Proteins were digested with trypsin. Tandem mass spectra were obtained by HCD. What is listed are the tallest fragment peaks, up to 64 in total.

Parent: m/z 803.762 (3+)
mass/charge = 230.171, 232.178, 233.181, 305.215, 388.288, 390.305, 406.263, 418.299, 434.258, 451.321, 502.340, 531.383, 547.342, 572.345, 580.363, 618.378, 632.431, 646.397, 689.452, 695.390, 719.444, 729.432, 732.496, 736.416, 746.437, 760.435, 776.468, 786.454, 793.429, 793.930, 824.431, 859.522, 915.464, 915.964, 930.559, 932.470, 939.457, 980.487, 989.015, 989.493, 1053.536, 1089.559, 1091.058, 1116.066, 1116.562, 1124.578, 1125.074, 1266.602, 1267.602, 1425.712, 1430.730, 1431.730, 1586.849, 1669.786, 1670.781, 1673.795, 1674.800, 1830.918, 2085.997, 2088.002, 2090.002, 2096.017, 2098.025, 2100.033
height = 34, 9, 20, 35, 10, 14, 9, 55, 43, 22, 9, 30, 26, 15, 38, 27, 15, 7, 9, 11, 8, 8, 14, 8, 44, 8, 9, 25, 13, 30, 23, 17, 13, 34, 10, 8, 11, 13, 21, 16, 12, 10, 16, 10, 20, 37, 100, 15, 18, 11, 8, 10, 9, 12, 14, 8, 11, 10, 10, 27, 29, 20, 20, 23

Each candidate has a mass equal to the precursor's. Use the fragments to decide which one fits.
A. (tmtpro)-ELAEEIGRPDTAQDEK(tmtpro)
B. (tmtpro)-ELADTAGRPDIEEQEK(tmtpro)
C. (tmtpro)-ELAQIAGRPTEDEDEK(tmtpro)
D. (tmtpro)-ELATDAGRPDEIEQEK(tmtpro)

Answer: C

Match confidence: high
Annotated peaks: {"intact tag": 305.215, "a1": 406.263, "b1": 434.258, "y1": 451.321, "b2": 547.342, "b8++": 572.345, "y2": 580.363, "b3": 618.378, "y3": 695.390, "b4": 746.437, "b12++": 793.429, "y4": 824.431, "b5": 859.522, "b14++": 915.464, "b6": 930.559, "y5": 939.457, "y8": 1266.602, "y8 iso1": 1267.602}